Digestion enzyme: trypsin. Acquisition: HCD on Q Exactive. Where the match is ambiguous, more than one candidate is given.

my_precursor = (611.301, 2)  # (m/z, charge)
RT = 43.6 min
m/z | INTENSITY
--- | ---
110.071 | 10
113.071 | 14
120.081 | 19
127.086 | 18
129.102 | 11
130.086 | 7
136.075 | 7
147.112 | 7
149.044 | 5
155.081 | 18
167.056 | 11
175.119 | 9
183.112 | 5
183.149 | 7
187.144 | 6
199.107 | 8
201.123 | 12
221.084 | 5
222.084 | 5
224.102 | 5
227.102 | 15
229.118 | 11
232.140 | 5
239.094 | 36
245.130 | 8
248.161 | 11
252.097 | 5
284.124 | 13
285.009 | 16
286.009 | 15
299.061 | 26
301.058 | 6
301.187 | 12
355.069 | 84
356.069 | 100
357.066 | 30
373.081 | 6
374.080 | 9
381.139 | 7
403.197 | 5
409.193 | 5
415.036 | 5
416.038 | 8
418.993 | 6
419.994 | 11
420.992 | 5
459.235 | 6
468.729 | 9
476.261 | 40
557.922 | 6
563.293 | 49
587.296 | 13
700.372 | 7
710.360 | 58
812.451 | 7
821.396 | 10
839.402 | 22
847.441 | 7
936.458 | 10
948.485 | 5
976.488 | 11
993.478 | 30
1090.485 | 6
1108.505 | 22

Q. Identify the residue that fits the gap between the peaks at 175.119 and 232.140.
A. Spacing 57.021 -> glycine (G), residue mass 57.021.

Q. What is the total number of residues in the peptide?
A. Length: 11 residues.

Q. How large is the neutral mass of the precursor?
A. 1220.587 Da, obtained as 2 × (m/z − 1.00728).

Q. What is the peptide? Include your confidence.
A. IDGPEFSPFGR [near certain, 99%]

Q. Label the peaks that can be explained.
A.
710.36 → y6+
563.29 → y5+
476.26 → y4+
993.48 → y9+
1108.51 → y10+
839.40 → y7+
120.08 → immonium F
284.12 → int GPE
201.12 → a2+
229.12 → b2+
821.40 → y7-H2O+
936.46 → y8+
175.12 → y1+
468.73 → y8++
459.24 → y4-NH3+
1090.49 → y10-H2O+
232.14 → y2+

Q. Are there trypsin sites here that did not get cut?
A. The peptide contains none.

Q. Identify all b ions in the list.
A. b2.